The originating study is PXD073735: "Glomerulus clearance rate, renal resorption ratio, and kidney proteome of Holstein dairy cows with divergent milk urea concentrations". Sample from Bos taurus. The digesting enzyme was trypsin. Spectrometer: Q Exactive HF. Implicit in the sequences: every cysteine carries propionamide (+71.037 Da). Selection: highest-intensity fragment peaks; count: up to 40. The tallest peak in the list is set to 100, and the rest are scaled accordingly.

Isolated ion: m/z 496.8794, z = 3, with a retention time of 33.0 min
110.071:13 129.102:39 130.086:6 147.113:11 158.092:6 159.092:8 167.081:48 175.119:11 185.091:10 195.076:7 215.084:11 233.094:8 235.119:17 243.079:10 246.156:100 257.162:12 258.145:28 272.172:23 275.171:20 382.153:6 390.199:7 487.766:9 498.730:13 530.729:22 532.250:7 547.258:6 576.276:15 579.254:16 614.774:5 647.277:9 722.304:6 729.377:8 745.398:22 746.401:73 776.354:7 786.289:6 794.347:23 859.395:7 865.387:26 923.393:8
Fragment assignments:
m/z 147.113: y1 +K
m/z 275.171: y2 +Q
m/z 390.199: y3 +D
m/z 576.276: y4 +W
m/z 776.354: y6 +AE
m/z 923.393: y7 +M(+15.99)
m/z 530.729: y8++ +H
m/z 579.254: y9++ +P
m/z 614.774: y10++ +A
m/z 129.102: y1-H2O
m/z 130.086: y1-NH3
m/z 257.162: y2-H2O
m/z 258.145: y2-NH3
m/z 859.395: y7-CH4SO
m/z 498.730: y8-CH4SO++
m/z 547.258: y9-CH4SO++
m/z 243.079: b2-H2O
m/z 233.094: a2
m/z 382.153: internal-PHM(+15.99)
m/z 110.071: immonium H
m/z 159.092: immonium W
Call: EMAPHM(+15.99)AEWDQK 0.99
Modified residues: oxidation on M6
Formula: C63H93N17O21S2
Error: -0.6 ppm
Intensity explained: 39%
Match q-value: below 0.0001
Taxon: Bos taurus
Precursor neutral mass: 1487.616 Da
Order not shown by the fragments: E1-M2, A7-E8